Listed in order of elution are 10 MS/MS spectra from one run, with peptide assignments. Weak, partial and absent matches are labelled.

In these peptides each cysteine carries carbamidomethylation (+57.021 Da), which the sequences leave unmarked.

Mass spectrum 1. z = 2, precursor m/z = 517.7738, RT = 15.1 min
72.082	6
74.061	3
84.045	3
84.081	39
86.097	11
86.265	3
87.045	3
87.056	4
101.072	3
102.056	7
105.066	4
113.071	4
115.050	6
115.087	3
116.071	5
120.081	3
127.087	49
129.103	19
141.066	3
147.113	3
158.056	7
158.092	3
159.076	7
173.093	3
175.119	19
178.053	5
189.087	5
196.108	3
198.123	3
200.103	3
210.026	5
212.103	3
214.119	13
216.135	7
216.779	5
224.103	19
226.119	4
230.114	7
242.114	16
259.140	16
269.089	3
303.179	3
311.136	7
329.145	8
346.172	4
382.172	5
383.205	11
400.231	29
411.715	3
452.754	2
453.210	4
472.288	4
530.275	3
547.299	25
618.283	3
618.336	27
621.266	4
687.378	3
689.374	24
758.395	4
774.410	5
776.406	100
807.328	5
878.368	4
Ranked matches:
* (carb)-SKSAAFPQR | low
* SK(carb)SAAFPQR | low
The site of the modification is ambiguous.
Interpreted peaks under the best match: imm. Q-NH3 = 84.045, imm. K-NH3 = 84.081, imm. Q = 101.072, imm. F = 120.081, internal-SA-H2O = 141.066, y1-NH3 = 158.092, internal-SA = 159.076, y1 = 175.119, internal-PQ-CO = 198.123, b4-H2O 2+ = 200.103, internal-SAA-H2O = 212.103, internal-KS = 216.135, internal-PQ = 226.119, internal-SAA = 230.114, b2-NH3 = 242.114, b2 = 259.140, y2 = 303.179, b3-NH3 = 329.145, b3 = 346.172, y3-NH3 = 383.205, y3 = 400.231, y8 2+ = 452.754, y4-NH3 = 530.275, y4 = 547.299, b6-NH3 = 618.283, y5 = 618.336, y6 = 689.374, y7-H2O = 758.395, y7 = 776.406

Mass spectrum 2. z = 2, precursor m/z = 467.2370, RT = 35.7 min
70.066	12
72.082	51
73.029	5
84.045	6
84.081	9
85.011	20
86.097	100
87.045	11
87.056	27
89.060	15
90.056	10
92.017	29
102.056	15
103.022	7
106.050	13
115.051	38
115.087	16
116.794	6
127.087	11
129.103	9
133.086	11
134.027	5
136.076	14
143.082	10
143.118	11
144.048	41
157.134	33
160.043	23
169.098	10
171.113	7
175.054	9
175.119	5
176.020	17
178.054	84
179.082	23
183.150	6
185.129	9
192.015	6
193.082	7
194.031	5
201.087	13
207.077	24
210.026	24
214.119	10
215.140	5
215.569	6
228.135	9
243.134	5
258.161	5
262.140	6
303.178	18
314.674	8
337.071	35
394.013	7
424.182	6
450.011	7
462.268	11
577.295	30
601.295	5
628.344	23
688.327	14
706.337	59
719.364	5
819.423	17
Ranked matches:
* (carb)-ALEDRLSS | high
Interpreted peaks: imm. E-H2O = 84.045, imm. L/I = 86.097, a1 = 87.056, imm. E = 102.056, y1 = 106.050, b1 = 115.051, y2 = 193.082, b2 = 228.135, y4 = 462.268, y5 = 577.295, y6-H2O = 688.327, y6 = 706.337, y7 = 819.423

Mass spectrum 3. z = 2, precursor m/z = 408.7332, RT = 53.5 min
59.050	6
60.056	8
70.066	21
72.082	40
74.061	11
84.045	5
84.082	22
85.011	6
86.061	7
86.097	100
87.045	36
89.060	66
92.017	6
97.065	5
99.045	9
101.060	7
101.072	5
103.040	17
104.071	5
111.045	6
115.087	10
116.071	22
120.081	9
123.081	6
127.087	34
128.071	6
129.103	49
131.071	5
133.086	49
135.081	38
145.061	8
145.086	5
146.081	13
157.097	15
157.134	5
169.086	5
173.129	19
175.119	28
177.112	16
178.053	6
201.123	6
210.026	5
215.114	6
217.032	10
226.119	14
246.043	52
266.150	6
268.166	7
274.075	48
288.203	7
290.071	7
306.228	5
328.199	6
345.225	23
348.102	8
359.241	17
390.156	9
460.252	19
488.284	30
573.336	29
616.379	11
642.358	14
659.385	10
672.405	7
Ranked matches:
* (carb)-TVIDGLR | high
Interpreted peaks: imm. V = 72.082, imm. T = 74.061, imm. L/I = 86.097, b1 = 145.061, y1 = 175.119, b2-H2O = 226.119, y2 = 288.203, y3-NH3 = 328.199, y3 = 345.225, y4 = 460.252, y5 = 573.336, y6 = 672.405

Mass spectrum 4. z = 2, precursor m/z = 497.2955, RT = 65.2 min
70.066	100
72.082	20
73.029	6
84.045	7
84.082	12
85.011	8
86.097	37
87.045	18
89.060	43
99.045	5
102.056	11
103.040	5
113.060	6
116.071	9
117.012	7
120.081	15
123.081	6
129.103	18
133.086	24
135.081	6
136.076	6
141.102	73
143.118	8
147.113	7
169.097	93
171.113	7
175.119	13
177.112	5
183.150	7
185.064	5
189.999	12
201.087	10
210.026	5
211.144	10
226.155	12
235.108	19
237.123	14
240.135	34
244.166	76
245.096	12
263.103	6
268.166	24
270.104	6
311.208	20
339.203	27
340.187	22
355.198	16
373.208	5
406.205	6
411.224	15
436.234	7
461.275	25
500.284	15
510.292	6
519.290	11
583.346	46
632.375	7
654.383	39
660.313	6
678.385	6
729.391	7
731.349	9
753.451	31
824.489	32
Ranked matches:
* APAVAPIEPK picked at isotope +1 | very high
Interpreted peaks: imm. P = 70.066, imm. V = 72.082, imm. E-H2O = 84.045, imm. K-NH3 = 84.082, imm. L/I = 86.097, imm. E = 102.056, y1-H2O = 129.103, a2 = 141.102, internal-AV-CO = 143.118, y1 = 147.113, b2 = 169.097, internal-AV = 171.113, internal-PI-CO = 183.150, internal-PI = 211.144, y2-H2O = 226.155, b3 = 240.135, y2 = 244.166, internal-PAV = 268.166, a4 = 311.208, b4 = 339.203, internal-PIE = 340.187, y3-H2O = 355.198, y3 = 373.208, internal-APIE = 411.224, y9 2+ = 461.275, y5 = 583.346, y6 = 654.383, y7 = 753.451, y8 = 824.489

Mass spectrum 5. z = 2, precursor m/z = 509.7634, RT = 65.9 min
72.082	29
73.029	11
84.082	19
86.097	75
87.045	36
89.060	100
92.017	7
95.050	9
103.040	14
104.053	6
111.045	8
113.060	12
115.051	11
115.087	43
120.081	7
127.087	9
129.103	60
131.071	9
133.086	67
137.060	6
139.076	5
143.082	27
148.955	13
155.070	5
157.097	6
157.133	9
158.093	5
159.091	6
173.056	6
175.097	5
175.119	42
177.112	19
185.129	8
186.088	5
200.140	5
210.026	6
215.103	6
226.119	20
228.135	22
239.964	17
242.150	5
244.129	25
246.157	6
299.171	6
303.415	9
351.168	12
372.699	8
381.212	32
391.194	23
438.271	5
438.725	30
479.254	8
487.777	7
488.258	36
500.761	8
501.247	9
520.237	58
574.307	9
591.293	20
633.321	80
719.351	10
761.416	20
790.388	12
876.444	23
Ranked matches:
* (carb)-VDKLESER | high
Interpreted peaks: imm. V = 72.082, imm. K-NH3 = 84.082, imm. L/I = 86.097, a1 = 115.087, b1 = 143.082, y1-NH3 = 158.093, y1 = 175.119, internal-DK = 244.129, y6-NH3 2+ = 372.699, y6 2+ = 381.212, y3 = 391.194, y7 2+ = 438.725, precursor-H2O 2+ = 500.761, precursor-NH3 2+ = 501.247, y4 = 520.237, y5 = 633.321, y6 = 761.416, y7 = 876.444

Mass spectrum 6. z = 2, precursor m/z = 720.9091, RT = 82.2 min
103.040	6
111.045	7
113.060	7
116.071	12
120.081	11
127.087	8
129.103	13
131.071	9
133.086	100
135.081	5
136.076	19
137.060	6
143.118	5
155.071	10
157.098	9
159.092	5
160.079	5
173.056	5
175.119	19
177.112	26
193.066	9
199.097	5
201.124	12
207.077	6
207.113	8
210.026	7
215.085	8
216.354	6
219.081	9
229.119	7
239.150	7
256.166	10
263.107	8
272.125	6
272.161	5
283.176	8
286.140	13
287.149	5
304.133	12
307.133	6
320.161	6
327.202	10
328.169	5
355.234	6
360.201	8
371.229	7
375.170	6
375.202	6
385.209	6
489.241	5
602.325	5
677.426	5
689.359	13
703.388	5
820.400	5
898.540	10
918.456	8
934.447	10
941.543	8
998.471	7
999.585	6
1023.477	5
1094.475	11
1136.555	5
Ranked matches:
* DIGLTPDQVAK(carb)LK | very low
Interpreted peaks: y1-H2O = 129.103, a2 = 201.124, b2 = 229.119, b3 = 286.140, y8 = 941.543

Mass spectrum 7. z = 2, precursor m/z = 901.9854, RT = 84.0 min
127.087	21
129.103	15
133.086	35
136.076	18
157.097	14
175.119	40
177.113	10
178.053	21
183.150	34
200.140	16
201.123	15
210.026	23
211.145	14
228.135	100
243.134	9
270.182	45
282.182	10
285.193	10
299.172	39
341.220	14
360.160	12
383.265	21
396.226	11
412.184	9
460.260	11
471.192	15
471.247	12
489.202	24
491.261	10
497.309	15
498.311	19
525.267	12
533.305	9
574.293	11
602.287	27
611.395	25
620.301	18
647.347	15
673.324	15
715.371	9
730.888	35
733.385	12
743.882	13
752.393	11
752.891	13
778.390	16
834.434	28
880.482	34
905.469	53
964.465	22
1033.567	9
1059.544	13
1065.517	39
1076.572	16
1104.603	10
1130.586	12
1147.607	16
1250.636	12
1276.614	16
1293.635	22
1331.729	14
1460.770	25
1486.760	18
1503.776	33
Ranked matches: unassigned

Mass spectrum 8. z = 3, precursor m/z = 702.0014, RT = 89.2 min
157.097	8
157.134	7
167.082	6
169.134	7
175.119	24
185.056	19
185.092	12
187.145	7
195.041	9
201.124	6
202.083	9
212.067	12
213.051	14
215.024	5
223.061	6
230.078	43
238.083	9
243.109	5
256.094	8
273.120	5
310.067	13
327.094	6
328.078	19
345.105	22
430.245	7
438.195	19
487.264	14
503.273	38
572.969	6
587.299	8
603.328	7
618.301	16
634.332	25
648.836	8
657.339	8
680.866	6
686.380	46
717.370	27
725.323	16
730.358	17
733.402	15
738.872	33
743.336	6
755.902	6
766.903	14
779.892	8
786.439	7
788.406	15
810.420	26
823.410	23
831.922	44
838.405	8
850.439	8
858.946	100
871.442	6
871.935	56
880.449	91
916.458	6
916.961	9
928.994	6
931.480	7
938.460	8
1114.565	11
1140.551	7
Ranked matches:
* DNDPSVYRPEAAK(carb)DAWAR | high
Interpreted peaks: internal-PS-CO = 157.097, internal-PS-H2O = 167.082, y1 = 175.119, internal-PS = 185.092, a2 = 202.083, b2-H2O = 212.067, b2-NH3 = 213.051, b2 = 230.078, b3-H2O = 327.094, b3-NH3 = 328.078, b3 = 345.105, y4 = 503.273, y15 3+ = 587.299, internal-PSVYR = 603.328, y5 = 618.301, y11 2+ = 657.339, y12-NH3 2+ = 730.358, y12 2+ = 738.872, y13-NH3 2+ = 779.892, y13 2+ = 788.406, y14-NH3 2+ = 823.410, y14 2+ = 831.922, y15-H2O 2+ = 871.442, y15-NH3 2+ = 871.935, y15 2+ = 880.449, y8 = 931.480, y10-NH3 = 1140.551

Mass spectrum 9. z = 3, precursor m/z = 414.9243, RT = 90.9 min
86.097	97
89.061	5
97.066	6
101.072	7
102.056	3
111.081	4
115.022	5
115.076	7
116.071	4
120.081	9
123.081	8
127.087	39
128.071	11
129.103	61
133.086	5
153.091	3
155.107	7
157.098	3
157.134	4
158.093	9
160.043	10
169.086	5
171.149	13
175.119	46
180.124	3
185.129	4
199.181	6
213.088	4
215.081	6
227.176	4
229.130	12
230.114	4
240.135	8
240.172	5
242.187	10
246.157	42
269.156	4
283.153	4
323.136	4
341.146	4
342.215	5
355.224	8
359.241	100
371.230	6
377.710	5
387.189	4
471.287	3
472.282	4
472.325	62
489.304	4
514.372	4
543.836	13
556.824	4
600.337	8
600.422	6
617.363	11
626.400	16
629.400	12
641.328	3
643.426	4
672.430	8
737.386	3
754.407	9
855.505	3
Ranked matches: unidentified

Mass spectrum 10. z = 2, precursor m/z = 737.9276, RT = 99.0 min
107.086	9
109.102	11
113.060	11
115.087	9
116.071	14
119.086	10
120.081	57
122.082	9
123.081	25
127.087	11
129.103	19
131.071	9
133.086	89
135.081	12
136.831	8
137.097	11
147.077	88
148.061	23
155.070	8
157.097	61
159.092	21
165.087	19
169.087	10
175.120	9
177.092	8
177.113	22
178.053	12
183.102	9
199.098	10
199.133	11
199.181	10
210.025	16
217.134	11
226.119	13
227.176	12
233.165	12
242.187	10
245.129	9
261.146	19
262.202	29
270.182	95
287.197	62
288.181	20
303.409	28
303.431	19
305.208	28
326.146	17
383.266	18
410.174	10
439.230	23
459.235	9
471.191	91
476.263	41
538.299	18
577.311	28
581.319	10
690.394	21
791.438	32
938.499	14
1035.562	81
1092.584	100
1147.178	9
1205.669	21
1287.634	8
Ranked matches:
* (carb)-LILGPFTLTPGFR | high
Interpreted peaks: imm. F = 120.081, a1 = 129.103, b1 = 157.097, y1 = 175.120, a2 = 242.187, b2 = 270.182, b3 = 383.266, y4-NH3 = 459.235, y4 = 476.263, y5 = 577.311, y6 = 690.394, y7 = 791.438, y9 = 1035.562, y10 = 1092.584, y11 = 1205.669

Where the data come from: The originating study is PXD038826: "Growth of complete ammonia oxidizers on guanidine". The sample analysed here came from Candidatus Nitrospira inopinata. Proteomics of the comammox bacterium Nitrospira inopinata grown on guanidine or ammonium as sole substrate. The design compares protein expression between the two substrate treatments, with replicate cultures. Enzyme: trypsin. Instrument: Q Exactive HF; fragmentation: HCD.